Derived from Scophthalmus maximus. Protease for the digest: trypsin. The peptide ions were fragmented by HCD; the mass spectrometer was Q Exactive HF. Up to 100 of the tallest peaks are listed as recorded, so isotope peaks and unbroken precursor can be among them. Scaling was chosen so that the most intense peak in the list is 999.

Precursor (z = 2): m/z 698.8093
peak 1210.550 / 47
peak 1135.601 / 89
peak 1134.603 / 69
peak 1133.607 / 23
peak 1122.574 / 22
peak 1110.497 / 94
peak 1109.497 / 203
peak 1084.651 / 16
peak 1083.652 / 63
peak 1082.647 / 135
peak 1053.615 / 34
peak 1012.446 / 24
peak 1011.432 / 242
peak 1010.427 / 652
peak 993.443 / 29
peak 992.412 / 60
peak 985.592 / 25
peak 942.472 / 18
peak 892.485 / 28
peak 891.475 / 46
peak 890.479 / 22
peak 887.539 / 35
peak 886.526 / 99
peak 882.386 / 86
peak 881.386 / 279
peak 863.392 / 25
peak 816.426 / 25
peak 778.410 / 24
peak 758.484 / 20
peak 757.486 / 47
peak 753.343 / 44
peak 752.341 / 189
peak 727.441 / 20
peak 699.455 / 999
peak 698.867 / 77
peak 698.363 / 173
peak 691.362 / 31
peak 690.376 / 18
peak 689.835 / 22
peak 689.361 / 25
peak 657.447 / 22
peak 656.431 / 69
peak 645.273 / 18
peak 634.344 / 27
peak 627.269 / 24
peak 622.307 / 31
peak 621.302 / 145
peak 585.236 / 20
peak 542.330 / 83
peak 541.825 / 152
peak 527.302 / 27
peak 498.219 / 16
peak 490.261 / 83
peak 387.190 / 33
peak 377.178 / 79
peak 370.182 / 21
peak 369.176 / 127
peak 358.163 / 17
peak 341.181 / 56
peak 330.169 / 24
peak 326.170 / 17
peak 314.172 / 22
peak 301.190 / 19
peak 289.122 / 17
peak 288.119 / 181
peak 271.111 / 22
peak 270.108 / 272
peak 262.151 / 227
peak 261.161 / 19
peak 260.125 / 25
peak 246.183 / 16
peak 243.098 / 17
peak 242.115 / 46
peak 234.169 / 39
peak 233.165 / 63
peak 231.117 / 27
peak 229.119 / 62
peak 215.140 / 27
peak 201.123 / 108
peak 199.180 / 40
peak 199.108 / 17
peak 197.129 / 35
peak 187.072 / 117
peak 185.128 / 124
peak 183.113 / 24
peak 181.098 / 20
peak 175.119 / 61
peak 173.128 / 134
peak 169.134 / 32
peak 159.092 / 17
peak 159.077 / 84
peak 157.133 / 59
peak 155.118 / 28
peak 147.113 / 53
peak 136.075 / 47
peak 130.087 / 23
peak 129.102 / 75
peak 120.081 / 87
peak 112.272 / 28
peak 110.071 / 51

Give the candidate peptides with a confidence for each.
1. DATVEEMMLDSR: 0.99

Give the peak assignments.
175.12 y1 +R, 262.15 y2 +S, 377.18 y3 +D, 490.26 y4 +L, 621.30 y5 +M, 752.34 y6 +M, 881.39 y7 +E, 1010.43 y8 +E, 1109.50 y9 +V, 1210.55 y10 +T, 187.07 b2 +DA, 288.12 b3 +T, 387.19 b4 +V, 645.27 b6 +EE, 992.41 y8-H2O, 270.11 b3-H2O, 369.18 b4-H2O, 498.22 b5-H2O, 627.27 b6-H2O, 159.08 a2, 260.13 a3, 173.13 internal-TV-CO, 183.11 internal-TV-H2O, 201.12 internal-TV, 229.12 internal-VE, 358.16 internal-VEE, 271.11 b3-H2O+i, 289.12 b3+i, 370.18 b4-H2O+i, 622.31 y5+i, 753.34 y6+i, 882.39 y7+i, 1011.43 y8+i, 1110.50 y9+i

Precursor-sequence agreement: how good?
Error in ppm: +2.2 (calculated m/z 698.8078).